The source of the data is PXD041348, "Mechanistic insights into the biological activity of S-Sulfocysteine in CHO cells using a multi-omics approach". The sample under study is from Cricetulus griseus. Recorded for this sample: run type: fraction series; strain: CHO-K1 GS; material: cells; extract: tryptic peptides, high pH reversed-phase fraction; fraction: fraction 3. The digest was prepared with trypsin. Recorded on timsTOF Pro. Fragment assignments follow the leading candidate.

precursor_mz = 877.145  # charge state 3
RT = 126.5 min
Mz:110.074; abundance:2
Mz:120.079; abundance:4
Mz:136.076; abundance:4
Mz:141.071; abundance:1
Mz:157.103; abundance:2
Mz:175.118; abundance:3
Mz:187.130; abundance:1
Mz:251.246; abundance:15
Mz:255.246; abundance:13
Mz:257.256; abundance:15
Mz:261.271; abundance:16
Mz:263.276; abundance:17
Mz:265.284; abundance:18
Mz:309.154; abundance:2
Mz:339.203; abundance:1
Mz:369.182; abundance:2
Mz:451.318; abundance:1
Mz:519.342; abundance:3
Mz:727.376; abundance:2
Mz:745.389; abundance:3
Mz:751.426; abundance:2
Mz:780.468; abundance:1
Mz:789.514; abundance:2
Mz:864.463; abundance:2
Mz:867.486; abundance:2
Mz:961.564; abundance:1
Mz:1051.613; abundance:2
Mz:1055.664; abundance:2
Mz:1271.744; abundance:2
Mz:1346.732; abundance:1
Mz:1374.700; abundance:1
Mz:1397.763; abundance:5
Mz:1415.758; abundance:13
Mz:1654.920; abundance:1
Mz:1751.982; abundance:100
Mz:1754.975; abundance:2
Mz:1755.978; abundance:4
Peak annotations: y11 (1415.758), y11-H2O (1397.763), immonium Y (136.076), b7 (1051.613), y5 (789.514), b5-NH3 (864.463), y1 (451.318), b4 (780.468)
Likeliest peptide: [+304.2071]-NVYVTVAYPPDTDTPGLAK[+304.2071]
Probability correct: 0.75
Observed mass: 2628.413 Da